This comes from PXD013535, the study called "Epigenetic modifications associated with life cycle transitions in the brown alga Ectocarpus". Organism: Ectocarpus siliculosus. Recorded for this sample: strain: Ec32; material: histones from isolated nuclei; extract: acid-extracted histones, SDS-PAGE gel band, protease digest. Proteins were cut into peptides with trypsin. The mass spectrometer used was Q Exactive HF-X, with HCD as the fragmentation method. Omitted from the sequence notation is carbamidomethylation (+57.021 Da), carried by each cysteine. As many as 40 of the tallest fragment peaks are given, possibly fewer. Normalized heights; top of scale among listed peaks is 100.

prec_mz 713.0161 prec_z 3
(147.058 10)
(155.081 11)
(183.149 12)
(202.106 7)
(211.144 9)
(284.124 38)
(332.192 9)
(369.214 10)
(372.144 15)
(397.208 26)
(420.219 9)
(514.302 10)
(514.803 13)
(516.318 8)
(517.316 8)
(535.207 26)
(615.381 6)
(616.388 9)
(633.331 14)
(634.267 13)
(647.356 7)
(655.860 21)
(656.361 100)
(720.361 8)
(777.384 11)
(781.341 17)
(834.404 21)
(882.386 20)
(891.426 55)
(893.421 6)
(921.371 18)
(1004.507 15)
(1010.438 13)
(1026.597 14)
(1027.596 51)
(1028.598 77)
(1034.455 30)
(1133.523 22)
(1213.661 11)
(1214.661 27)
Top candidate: ASAEHFDYLVIGGGSGGVSSAR, highly likely, 90%
Molecular formula: C92H141N27O32 | Monoisotopic mass: 2136.0236 Da | Matched intensity: 25% | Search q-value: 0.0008 | From protein: Glutathione reductase (Esi_0119_0001, D7FI97) | Specificity: one end was not made by the enzyme
Peak assignments: y4 420.219, y7 633.331, y8 720.361, y9 777.384, y10 834.404, y11 891.426, y12 1004.507, b8 921.371, b9 1034.455, b10 1133.523